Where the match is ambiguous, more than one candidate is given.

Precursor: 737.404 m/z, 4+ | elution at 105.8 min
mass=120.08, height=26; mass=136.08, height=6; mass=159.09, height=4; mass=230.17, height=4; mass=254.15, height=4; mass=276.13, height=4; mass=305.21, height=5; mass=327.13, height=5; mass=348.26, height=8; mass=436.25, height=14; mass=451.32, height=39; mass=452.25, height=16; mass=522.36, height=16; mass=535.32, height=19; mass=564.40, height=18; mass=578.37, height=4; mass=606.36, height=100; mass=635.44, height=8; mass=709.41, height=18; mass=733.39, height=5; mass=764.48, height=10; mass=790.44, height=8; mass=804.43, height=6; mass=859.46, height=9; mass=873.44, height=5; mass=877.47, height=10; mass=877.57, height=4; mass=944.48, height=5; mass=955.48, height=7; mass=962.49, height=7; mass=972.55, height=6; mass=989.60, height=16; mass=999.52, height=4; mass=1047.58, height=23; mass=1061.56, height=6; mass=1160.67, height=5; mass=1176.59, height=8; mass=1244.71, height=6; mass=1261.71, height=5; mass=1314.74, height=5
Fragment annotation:
y(1) +K(+304.21)	451.32
y(2) +L	564.40
y(6)	989.60
b(1) +(+304.21)-M(+15.99)	452.25
b(4) +PPS	733.39
b(5) +A	804.43
b(7) +SA	962.49
b(8) +V	1061.56
b(9) +D	1176.59
b(6)-18	873.44
b(7)-18	944.48
PDN internal	327.13
imm. F	120.08
whole tag	305.21
Best match: (+304.21)-M(+15.99)PPSASAVDFFQLFVPDNVLK(+304.21)
Confidence: fairly high, 90%
Also possible: none in contention
PTMs: a TMTpro tag on the N-terminus, oxidation on M1 and a TMTpro tag on K21
Formula: C125[13C]14H214N26[15N]4O37S
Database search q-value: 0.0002
Protein: PiggyBac transposable element derived 5 (Pgbd5, D3ZSZ4)
Protein positions: 115-135
Order not fixed by the main ion series: P2-S4, S6-A7, F10-V15, P16-V19

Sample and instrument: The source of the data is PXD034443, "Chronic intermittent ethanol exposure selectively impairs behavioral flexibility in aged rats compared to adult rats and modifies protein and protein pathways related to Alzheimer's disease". Organism(s): Rattus norvegicus. Sample details: material: hippocampus; time: young adult (8 weeks old at start); tmt mix: ethanol gavage and water gavage rats; fraction: 16. The enzyme used for digestion was trypsin. Measured on Q Exactive HF.